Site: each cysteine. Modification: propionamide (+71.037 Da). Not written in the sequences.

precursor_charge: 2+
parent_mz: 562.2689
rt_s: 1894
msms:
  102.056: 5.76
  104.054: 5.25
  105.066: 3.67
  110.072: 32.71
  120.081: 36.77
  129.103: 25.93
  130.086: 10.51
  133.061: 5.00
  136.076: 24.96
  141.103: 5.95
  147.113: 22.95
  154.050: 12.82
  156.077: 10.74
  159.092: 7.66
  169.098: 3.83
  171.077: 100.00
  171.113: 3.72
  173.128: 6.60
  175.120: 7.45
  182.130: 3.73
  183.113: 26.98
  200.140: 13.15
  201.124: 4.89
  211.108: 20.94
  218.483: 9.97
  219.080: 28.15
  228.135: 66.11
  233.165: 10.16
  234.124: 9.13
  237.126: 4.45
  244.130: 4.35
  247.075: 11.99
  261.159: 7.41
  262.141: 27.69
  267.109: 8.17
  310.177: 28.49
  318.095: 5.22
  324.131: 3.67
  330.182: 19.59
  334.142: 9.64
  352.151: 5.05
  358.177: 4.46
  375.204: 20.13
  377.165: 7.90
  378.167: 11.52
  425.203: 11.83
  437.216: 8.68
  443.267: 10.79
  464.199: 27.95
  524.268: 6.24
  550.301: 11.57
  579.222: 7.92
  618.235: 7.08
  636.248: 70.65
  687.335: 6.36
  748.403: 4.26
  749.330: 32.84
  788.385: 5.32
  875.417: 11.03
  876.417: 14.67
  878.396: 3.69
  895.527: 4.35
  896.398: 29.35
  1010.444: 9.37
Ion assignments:
  120.081 Imm-F
  129.103 y1-18
  130.086 y1-17
  147.113 y1
  171.113 LG internal
  200.140 a2
  211.108 b2-17
  228.135 b2
  233.165 FL-28 internal
  244.130 y2-18
  261.159 FL internal
  262.141 y2
  318.095 DSD internal
  358.177 b3-17
  375.204 b3
  377.165 y3
  464.199 y4
  579.222 y5
  618.235 y6-18
  636.248 y6
  749.330 y7
  878.396 y8-18
  896.398 y8
  1010.444 y9
Leading candidate: LNFLGDSDDK
Match confidence: 99%
Theoretical neutral mass: 1122.5193 Da; Share of listed intensity explained: 48%

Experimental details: Proteins were subjected to digestion with trypsin. Source instrument: Q Exactive.